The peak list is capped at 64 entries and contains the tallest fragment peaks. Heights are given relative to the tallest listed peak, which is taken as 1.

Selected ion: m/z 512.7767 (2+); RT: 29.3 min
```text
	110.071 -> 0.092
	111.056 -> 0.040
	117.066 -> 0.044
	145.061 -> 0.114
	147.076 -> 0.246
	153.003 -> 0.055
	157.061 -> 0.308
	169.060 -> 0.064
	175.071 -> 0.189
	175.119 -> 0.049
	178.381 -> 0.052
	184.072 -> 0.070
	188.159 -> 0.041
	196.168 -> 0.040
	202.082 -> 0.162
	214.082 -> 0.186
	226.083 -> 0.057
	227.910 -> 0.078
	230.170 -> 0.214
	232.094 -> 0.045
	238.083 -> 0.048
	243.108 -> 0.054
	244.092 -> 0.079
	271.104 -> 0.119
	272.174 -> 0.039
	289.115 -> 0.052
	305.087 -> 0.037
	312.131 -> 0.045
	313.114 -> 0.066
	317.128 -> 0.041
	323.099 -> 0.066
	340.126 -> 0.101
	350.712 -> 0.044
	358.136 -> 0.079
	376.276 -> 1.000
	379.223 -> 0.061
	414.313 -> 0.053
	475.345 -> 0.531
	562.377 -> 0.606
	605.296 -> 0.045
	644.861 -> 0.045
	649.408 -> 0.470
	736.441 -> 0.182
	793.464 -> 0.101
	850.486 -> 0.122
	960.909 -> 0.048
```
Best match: SSGGSSSVK[TMT6plex] (confidence 0.99)
Elemental formula: C38[13C]4H74N11[15N]O17 | Monoisotopic mass: 1023.5399 Da | Precursor mass error: -1.1 ppm | Cleavages seen: 7 of 8 | Taxon: Homo sapiens | Precursor neutral mass: 1023.539 Da
Annotated peaks:
```text
	110.071 -> 0.092 "unknown"
	111.056 -> 0.040 "unknown"
	117.066 -> 0.044 "internal SG-CO"
	145.061 -> 0.114 "internal SG"
	147.076 -> 0.246 "a2"
	153.003 -> 0.055 "unknown"
	157.061 -> 0.308 "b2-H2O"
	169.060 -> 0.064 "unknown"
	175.071 -> 0.189 "b2"
	175.119 -> 0.049 "unknown"
	178.381 -> 0.052 "unknown"
	184.072 -> 0.070 "internal SGG-H2O"
	188.159 -> 0.041 "unknown"
	196.168 -> 0.040 "unknown"
	202.082 -> 0.162 "internal SGG"
	214.082 -> 0.186 "b3-H2O"
	226.083 -> 0.057 "unknown"
	227.910 -> 0.078 "unknown"
	230.170 -> 0.214 "intact tag"
	232.094 -> 0.045 "b3"
	238.083 -> 0.048 "unknown"
	243.108 -> 0.054 "unknown"
	244.092 -> 0.079 "unknown"
	271.104 -> 0.119 "b4-H2O"
	272.174 -> 0.039 "unknown"
	289.115 -> 0.052 "b4"
	305.087 -> 0.037 "unknown"
	312.131 -> 0.045 "unknown"
	313.114 -> 0.066 "unknown"
	317.128 -> 0.041 "unknown"
	323.099 -> 0.066 "unknown"
	340.126 -> 0.101 "unknown"
	350.712 -> 0.044 "unknown"
	358.136 -> 0.079 "b5-H2O"
	376.276 -> 1.000 "y1"
	379.223 -> 0.061 "unknown"
	414.313 -> 0.053 "unknown"
	475.345 -> 0.531 "y2"
	562.377 -> 0.606 "y3"
	605.296 -> 0.045 "unknown"
	644.861 -> 0.045 "unknown"
	649.408 -> 0.470 "y4"
	736.441 -> 0.182 "y5"
	793.464 -> 0.101 "y6"
	850.486 -> 0.122 "y7"
	960.909 -> 0.048 "unknown"
```

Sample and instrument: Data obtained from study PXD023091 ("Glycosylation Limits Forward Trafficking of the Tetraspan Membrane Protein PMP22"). Material from Homo sapiens was analysed. The study asks how N-glycosylation and ER quality control factors limit plasma membrane trafficking of PMP22 and its Charcot-Marie-Tooth disease variants. Myc-tagged wild type, glycosylation-deficient N41Q and unstable L16P PMP22 were expressed in HEK293 cells and co-immunoprecipitated with anti-myc beads; interacting proteins were quantified by TMT 6-plex against mock (untagged) controls. Cleavage enzyme: trypsin. Fragmentation mode: HCD.